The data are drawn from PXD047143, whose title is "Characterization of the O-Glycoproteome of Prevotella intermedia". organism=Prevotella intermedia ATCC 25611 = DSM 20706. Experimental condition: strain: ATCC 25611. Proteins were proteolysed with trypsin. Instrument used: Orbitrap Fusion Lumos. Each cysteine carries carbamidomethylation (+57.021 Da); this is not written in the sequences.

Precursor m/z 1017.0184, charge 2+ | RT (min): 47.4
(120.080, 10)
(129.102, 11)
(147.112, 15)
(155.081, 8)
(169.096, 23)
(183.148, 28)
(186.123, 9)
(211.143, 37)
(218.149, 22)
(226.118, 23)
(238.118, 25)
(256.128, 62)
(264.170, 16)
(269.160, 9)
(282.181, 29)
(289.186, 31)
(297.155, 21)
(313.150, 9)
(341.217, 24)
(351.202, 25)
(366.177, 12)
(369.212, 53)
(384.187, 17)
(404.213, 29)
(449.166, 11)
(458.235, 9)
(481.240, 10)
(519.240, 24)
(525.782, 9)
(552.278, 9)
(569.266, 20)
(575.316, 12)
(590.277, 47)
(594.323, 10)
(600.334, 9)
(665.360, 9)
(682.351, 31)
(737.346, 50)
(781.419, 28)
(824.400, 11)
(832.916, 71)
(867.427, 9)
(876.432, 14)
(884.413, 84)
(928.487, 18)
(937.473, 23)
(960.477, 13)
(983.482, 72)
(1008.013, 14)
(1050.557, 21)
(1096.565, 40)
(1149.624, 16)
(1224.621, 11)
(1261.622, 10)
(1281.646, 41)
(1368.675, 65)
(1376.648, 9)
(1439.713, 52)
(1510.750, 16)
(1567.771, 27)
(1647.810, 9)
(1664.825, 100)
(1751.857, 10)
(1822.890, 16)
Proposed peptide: LPASPGAASGQIVFFADDAAK (99%)
Precursor mass error: -2.1 ppm
Bonds covered: 20 of 20
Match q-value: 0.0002
Termini: one end was not made by the enzyme
Peak annotations: 1664.825 -> y17; 884.413 -> y8; 983.482 -> y9; 832.916 -> y17^2; 1368.675 -> y13; 256.128 -> internal-PAS; 369.212 -> b4; 1439.713 -> y14; 737.346 -> y7; 590.277 -> y6; 1281.646 -> y12; 1096.565 -> y10; 211.143 -> b2; 289.186 -> y3; 282.181 -> b3; 404.213 -> y4; 183.148 -> a2; 1567.771 -> y16; 238.118 -> internal-PAS-H2O; 351.202 -> b4-H2O; 519.240 -> y5; 341.217 -> a4; 169.096 -> internal-PA; 226.118 -> internal-PGA; 937.473 -> b11; 218.149 -> y2; 1050.557 -> b12; 297.155 -> internal-PGAA; 384.187 -> internal-PGAAS; 1510.750 -> y15; 1149.624 -> b13; 1822.890 -> y19; 264.170 -> b3-H2O; 147.112 -> y1; 876.432 -> y18^2; 1008.013 -> parent-H2O^2; 960.477 -> y20^2; 824.400 -> y17-NH3^2; 449.166 -> internal-FADD; 1224.621 -> y11; 129.102 -> y1-H2O; 120.080 -> immonium F; 481.240 -> internal-PASPGA; 1751.857 -> y18; 594.323 -> b7; 313.150 -> internal-ASPG; 665.360 -> b8; 867.427 -> y18-H2O^2; 1647.810 -> y17-NH3; 155.081 -> internal-PG